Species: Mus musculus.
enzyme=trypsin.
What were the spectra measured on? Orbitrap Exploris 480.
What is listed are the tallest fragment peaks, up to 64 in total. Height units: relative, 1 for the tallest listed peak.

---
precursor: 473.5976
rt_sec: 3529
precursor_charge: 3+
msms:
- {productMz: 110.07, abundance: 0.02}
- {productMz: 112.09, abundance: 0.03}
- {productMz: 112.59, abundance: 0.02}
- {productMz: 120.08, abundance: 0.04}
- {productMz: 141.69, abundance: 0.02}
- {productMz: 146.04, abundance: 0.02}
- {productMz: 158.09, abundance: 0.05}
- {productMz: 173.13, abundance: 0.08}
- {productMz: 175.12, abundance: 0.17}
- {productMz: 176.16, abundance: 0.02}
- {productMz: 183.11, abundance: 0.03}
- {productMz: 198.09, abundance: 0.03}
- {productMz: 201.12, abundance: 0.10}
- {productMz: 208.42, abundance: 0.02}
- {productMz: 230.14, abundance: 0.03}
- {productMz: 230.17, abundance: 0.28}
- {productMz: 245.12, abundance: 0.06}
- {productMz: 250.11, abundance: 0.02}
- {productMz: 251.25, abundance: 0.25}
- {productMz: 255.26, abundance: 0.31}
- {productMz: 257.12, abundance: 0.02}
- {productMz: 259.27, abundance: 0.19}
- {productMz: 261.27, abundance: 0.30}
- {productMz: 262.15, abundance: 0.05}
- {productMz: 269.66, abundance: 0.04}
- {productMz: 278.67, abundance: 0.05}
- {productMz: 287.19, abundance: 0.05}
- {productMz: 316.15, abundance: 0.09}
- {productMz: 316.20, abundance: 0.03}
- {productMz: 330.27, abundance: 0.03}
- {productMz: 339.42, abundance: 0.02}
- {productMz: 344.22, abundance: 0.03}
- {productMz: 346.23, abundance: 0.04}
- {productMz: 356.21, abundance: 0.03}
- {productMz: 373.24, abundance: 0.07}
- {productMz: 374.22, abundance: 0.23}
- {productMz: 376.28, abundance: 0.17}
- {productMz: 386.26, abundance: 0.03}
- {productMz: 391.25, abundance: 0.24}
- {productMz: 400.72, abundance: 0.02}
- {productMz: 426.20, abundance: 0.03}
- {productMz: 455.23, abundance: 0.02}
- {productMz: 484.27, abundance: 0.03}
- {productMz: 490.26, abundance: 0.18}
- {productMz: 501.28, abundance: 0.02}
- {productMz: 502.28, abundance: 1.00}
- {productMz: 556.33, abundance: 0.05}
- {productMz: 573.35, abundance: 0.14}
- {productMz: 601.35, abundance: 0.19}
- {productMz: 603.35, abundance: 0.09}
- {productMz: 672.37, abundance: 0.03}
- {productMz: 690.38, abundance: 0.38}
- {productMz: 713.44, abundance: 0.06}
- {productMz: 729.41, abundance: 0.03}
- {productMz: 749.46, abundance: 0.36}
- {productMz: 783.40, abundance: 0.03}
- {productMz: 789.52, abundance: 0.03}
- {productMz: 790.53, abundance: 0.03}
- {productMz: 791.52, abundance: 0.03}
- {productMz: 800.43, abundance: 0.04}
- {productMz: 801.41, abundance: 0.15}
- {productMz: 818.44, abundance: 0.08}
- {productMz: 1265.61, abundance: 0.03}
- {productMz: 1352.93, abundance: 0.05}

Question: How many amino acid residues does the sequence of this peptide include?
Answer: 11 amino acid residues.

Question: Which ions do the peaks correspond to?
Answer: 175.12 y1+, 262.15 y2+, 490.26 y4+, 603.35 y5+, 690.38 y6+, 818.44 y7+, 287.19 b1+, 374.22 b2+, 502.28 b3+, 601.35 b4+, 729.41 b5+, 158.09 y1-NH3+, 245.12 y2-NH3+, 672.37 y6-H2O+, 800.43 y7-H2O+, 801.41 y7-NH3+, 400.72 y7-H2O++, 356.21 b2-H2O+, 484.27 b3-H2O+, 346.23 a2+, 573.35 a4+, 173.13 SL-CO internal, 183.11 SL-H2O internal, 201.12 SL internal, 112.09 imm. R-NH3, 230.17 intact tag

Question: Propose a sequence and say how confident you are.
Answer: (tmt)-GSQVQSLDLSR
ID confidence: very strong, 99%
Runners-up: -

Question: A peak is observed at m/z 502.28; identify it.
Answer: m/z 502.28 is b3+: the first 3 residues (GSQ), charge 1+.

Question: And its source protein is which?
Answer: Laminin subunit alpha-1 (Lama1, P19137), residues 3056 to 3066.

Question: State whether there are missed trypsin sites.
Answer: The peptide contains none.